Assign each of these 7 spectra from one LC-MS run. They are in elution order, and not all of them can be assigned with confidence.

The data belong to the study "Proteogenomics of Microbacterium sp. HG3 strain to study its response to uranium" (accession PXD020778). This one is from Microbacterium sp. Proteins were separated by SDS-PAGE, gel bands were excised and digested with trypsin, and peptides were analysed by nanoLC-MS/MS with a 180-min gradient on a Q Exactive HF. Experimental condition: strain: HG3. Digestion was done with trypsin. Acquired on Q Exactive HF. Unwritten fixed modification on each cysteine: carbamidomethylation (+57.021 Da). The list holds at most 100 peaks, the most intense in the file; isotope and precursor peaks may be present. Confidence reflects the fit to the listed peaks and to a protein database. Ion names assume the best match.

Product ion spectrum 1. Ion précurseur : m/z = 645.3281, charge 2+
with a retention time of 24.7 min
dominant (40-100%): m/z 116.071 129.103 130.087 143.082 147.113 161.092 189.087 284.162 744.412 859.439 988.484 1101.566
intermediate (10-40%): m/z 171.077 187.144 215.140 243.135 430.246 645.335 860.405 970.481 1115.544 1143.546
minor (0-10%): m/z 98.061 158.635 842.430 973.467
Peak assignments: 147.113 = y1 +K, 430.246 = y3 +PW, 744.412 = y6 +GRT, 859.439 = y7 +D, 988.484 = y8 +E, 1101.566 = y9 +L, 189.087 = b2 +ST, 860.405 = b8, 1143.546 = b10 +PW, 129.103 = y1-H2O, 130.087 = y1-NH3, 970.481 = y8-H2O, 171.077 = b2-H2O, 284.162 = b3-H2O, 161.092 = a2, 1115.544 = a10, 187.144 = int TL-CO, 215.140 = int TL, 243.135 = int LE
Ranked matches:
1) STLEDGRTPWK 99%
Matched intensity: 86%

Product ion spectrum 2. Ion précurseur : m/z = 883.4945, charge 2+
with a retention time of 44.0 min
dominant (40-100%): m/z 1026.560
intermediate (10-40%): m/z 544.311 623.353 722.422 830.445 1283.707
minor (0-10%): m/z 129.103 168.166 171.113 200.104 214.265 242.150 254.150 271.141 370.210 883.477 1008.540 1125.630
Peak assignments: 544.311 = y6, 830.445 = y10, 1026.560 = y12 +PV, 1125.630 = y13 +V, 1283.707 = y15 +GT, 171.113 = b2 +VA, 242.150 = b3 +A, 370.210 = b4 +Q, 129.103 = y1-H2O, 623.353 = b7-H2O, 722.422 = b8-H2O, 200.104 = int AQ, 254.150 = int PVG, 271.141 = int AAQ
Ranked matches:
1) VAAQLGTVPVGGATPSAAAK 90%
Matched intensity: 92%

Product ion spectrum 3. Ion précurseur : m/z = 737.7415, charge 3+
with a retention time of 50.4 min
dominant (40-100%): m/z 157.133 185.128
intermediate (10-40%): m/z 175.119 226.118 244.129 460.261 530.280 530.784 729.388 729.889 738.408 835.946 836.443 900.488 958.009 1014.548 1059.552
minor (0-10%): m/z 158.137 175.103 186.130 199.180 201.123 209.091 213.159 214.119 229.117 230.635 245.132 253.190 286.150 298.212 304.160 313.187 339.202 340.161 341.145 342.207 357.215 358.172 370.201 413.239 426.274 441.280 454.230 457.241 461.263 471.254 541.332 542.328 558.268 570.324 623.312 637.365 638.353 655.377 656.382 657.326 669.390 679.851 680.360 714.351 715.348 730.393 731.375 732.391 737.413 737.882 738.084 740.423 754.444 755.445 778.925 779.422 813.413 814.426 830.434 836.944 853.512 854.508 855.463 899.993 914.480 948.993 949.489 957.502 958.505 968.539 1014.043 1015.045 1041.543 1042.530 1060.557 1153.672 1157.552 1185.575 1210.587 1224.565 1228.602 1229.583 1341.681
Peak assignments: 175.119 = y1 +R, 304.160 = y2 +E, 460.261 = y3 +R, 230.635 = y3++, 731.375 = y6 +GVD, 1059.552 = y10, 530.280 = y10++, 623.312 = y12++ +AD, 679.851 = y13++ +L, 729.388 = y14++ +V, 778.925 = y15++ +V, 835.946 = y16++ +N, 899.993 = y17++ +K, 957.502 = y18++ +D, 1014.043 = y19++ +L, 185.128 = b2 +AI, 298.212 = b3 +L, 413.239 = b4 +D, 541.332 = b5 +K, 655.377 = b6 +N, 754.444 = b7 +V, 853.512 = b8 +V, 286.150 = y2-H2O, 558.268 = y4-NH3, 657.326 = y5-NH3, 714.351 = y6-NH3, 813.413 = y7-NH3, 914.480 = y8-NH3, 457.241 = y8-H2O++, 1041.543 = y10-H2O, 1042.530 = y10-NH3, 1157.552 = y11-NH3, 1228.602 = y12-NH3, 1341.681 = y13-NH3, 948.993 = y18-NH3++, 637.365 = b6-H2O, 638.353 = b6-NH3, 157.133 = a2, 201.123 = int TV, 213.159 = int VL, 214.119 = int NV, 229.117 = int LD, 244.129 = int DK, 313.187 = int NVV, 357.215 = int LDK, 358.172 = int DKN, 441.280 = int KNVV, 471.254 = int LDKN, 158.137 = a2 13C, 186.130 = b2 13C, 245.132 = int DK 13C, 461.263 = y3 13C, 530.784 = y10++ 13C, 656.382 = b6 13C, 715.348 = y6-NH3 13C, 729.889 = y14++ 13C, 730.393 = y14++ 13C2, 755.445 = b7 13C, 779.422 = y15++ 13C, 836.443 = y16++ 13C, 836.944 = y16++ 13C2, 854.508 = b8 13C, 900.488 = y17++ 13C, 949.489 = y18-NH3++ 13C, 1060.557 = y10 13C
Ranked matches:
1) AILDKNVVLADGATVGVDRER 99%
Matched intensity: 80%

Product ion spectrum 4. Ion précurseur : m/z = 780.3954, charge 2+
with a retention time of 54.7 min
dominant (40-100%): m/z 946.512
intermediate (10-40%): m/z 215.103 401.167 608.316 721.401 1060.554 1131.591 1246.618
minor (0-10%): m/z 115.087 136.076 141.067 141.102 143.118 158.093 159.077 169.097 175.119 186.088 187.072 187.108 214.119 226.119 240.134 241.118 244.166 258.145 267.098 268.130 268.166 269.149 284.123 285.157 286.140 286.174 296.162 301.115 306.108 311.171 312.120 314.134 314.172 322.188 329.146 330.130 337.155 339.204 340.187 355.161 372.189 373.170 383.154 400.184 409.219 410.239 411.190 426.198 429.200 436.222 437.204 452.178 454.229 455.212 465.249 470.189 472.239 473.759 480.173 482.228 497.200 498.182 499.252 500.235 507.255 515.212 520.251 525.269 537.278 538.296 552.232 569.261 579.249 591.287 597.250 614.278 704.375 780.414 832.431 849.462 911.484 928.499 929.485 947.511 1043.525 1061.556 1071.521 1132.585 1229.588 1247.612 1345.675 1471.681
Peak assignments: 175.119 = y1 +R, 322.188 = y2 +F, 409.219 = y3 +S, 537.278 = y4 +Q, 608.316 = y5 +A, 721.401 = y6 +L, 849.462 = y7 +Q, 946.512 = y8 +P, 473.759 = y8++, 1060.554 = y9 +N, 1131.591 = y10 +A, 1246.618 = y11 +D, 215.103 = b2 +VD, 314.172 = b3 +V, 429.200 = b4 +D, 500.235 = b5 +A, 614.278 = b6 +N, 158.093 = y1-NH3, 520.251 = y4-NH3, 591.287 = y5-NH3, 704.375 = y6-NH3, 832.431 = y7-NH3, 928.499 = y8-H2O, 929.485 = y8-NH3, 465.249 = y8-NH3++, 1043.525 = y9-NH3, 1229.588 = y11-NH3, 296.162 = b3-H2O, 411.190 = b4-H2O, 482.228 = b5-H2O, 597.250 = b6-NH3, 187.108 = a2, 286.174 = a3, 472.239 = a5, 159.077 = int DA-CO, 186.088 = int AN, 187.072 = int DA, 226.119 = int PQ, 286.140 = int VDA, 301.115 = int DAN, 330.130 = int DVD, 339.204 = int PQL, 400.184 = int VDAN, 401.167 = int DVDA, 410.239 = int PQLA, 538.296 = int PQLAQ, 947.511 = y8 13C, 1061.556 = y9 13C, 1132.585 = y10 13C, 1247.612 = y11 13C
Ranked matches:
1) VDVDANPQLAQSFR 99%
Matched intensity: 82%

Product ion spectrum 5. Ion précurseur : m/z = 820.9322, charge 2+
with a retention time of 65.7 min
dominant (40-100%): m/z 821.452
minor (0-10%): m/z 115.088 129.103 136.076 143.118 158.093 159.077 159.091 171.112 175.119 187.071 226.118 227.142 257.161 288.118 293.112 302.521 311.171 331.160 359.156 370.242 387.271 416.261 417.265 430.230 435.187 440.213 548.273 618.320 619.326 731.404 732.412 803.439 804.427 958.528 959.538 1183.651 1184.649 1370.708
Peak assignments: 175.119 = y1 +R, 416.261 = y3 +LQ, 618.320 = y5 +SD, 731.404 = y6 +I, 958.528 = y8 +NL, 1183.651 = y10 +PQ, 171.112 = b2 +VA, 158.093 = y1-NH3, 311.171 = b4-H2O, 440.213 = b5-H2O, 143.118 = a2, 159.077 = int TG, 187.071 = int GE, 226.118 = int PQ, 288.118 = int TGE, 359.156 = int ATGE, 417.265 = y3 13C, 619.326 = y5 13C, 732.412 = y6 13C
Ranked matches:
1) VATGEPQNLISDLQR 99%
Matched intensity: 17%

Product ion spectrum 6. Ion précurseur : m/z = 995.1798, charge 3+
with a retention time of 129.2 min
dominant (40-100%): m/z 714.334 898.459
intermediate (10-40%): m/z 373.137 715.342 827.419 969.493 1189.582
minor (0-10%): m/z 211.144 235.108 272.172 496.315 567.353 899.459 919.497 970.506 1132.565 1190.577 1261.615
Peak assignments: 272.172 = y2 +PR, 714.334 = y6, 827.419 = y7 +L, 898.459 = y8 +A, 969.493 = y9 +A, 1132.565 = y10 +Y, 1189.582 = y11 +G, 496.315 = b5, 567.353 = b6 +A, 211.144 = int PL, 235.108 = int YA, 373.137 = int AADD, 715.342 = y6 13C, 899.459 = y8 13C, 1190.577 = y11 13C
Ranked matches:
1) TAPLIAGAESITIAADDLAGYAALPCGQPR 90%
Matched intensity: 94%

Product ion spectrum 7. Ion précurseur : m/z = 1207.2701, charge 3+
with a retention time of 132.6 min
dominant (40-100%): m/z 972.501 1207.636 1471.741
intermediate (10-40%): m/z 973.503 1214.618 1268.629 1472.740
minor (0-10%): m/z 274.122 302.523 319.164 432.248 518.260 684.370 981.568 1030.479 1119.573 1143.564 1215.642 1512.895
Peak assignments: 319.164 = y3 +DGK, 432.248 = y4 +L, 972.501 = y9, 1119.573 = y10 +F, 1471.741 = y14, 1030.479 = b9, 1143.564 = b10 +L, 1214.618 = b11 +A, 274.122 = int AMA, 973.503 = y9 13C, 1472.740 = y14 13C
Ranked matches:
1) APQFTEDQILAMAAFVQSEAPGPTFPSDQILDGK 60%
2) something unlisted 40%